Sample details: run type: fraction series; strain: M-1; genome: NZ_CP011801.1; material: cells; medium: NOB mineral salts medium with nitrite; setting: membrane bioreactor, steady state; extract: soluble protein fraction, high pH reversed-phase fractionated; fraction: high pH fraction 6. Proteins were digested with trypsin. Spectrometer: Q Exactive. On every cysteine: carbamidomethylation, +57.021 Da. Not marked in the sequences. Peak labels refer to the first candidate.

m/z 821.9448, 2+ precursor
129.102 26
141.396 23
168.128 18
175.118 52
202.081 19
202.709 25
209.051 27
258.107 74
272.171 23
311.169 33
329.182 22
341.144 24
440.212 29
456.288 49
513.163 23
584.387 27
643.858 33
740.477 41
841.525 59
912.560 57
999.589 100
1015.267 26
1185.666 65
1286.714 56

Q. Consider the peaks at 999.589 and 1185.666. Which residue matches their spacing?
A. For a gap of 186.077, the match is tryptophan (W), with residue mass 186.079.

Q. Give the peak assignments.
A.
175.118,y1
258.107,b3
329.182,internal GAVT
440.212,b5-18
456.288,y4
584.387,y5
643.858,y12^2
740.477,y7
841.525,y8
912.560,y9
999.589,y10
1185.666,y11
1286.714,y12

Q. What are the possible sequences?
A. EGAVTWSATGVKPALR
Posterior probability: 0.99